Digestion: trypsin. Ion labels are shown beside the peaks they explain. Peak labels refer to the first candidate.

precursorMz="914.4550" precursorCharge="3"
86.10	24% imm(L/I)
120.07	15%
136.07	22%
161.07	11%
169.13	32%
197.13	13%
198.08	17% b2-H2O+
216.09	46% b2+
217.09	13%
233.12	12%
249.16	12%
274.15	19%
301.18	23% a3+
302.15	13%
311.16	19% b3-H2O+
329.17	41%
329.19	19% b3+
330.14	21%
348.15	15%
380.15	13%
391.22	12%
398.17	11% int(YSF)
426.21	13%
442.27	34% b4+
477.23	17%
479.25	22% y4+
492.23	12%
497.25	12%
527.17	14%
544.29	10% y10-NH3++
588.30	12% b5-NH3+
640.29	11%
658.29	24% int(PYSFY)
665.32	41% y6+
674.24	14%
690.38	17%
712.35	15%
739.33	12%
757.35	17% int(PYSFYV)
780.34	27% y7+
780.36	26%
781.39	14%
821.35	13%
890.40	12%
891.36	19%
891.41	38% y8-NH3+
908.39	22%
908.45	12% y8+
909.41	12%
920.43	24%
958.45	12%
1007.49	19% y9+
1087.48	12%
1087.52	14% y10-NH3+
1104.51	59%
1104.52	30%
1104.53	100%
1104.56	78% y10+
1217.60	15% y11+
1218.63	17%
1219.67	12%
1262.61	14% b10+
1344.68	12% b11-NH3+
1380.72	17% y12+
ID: NTLIYPYSFYVYLPVKDGENFAK (confident)
Mods: none
Backbone bonds with an ion: 12 of 22
Neutral mass: 2740.343 Da